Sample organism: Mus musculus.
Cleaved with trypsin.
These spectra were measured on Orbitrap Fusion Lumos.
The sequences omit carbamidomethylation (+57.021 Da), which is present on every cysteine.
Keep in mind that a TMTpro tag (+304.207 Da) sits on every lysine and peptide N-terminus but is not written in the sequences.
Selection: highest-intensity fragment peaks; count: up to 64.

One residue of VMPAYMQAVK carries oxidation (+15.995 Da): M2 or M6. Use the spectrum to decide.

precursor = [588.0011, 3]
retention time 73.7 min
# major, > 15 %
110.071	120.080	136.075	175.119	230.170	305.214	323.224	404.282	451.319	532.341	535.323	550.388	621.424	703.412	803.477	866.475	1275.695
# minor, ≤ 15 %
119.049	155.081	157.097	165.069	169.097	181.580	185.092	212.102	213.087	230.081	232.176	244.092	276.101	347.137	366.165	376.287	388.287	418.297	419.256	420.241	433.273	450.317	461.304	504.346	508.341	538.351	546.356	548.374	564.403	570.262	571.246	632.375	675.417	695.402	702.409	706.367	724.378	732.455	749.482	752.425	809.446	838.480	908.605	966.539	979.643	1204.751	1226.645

The modification must be on M6, not on M2, to fit b2 at 535.323, b4 at 703.412 and b5 at 866.475. Site: M6. Peptide: VMPAYM[Oxidation]QAVK.

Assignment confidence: confident, 99%
Fragment matches: 136.075 imm Y, 169.097 internal PA, 276.101 internal M[Oxidation]Q, 305.214 tag ion, 347.137 internal M[Oxidation]QA, 376.287 a1, 404.282 b1, 451.319 y1, 535.323 b2, 550.388 y2, 621.424 y3, 632.375 b3, 675.417 a4, 703.412 b4, 732.455 y4-NH3, 749.482 y4, 838.480 a5, 866.475 b5